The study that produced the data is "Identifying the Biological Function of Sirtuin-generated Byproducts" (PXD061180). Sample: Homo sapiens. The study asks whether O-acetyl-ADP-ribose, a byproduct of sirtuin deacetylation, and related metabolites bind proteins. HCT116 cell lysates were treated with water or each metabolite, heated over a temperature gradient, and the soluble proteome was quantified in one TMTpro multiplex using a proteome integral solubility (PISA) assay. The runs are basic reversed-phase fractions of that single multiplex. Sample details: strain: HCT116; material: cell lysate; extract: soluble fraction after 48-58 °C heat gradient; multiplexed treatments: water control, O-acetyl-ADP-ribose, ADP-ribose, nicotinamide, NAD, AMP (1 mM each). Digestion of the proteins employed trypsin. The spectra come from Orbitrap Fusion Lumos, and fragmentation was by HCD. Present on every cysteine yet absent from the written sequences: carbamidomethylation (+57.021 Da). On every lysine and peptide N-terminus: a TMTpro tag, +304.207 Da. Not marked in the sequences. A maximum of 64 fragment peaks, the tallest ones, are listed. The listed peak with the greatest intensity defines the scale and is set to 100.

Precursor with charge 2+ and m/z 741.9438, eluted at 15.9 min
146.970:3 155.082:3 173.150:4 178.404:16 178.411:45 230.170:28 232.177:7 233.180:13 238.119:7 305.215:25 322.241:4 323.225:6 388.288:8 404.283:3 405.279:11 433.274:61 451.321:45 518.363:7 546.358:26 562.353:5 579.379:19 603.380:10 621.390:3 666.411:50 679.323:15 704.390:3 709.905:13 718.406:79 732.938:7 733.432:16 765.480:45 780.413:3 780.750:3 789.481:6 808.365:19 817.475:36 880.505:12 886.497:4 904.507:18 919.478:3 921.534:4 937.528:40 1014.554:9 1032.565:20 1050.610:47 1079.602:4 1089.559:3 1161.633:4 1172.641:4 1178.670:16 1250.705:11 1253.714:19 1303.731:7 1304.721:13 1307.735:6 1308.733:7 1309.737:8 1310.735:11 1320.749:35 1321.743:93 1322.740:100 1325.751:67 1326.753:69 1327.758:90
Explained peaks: 451.321 y1 +K, 579.379 y2 +Q, 666.411 y3 +S, 765.480 y4 +V, 880.505 y5 +D, 937.528 y6 +G, 1050.610 y7 +L, 433.274 b1 +Q, 546.358 b2 +L, 603.380 b3 +G, 718.406 b4 +D, 817.475 b5 +V, 904.507 b6 +S, 1032.565 b7 +Q, 562.353 y2-NH3, 886.497 b6-H2O, 1014.554 b7-H2O, 405.279 a1, 518.363 a2, 789.481 a5, 732.938 precursor-H2O++, 733.432 precursor-NH3++, 305.215 tag ion
Best candidate: QLGDVSQK (confident)
Modifications: only the fixed ones; Error: +2.1 ppm; Bonds covered: 7 of 7; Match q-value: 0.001; Residues the ladder does not order: none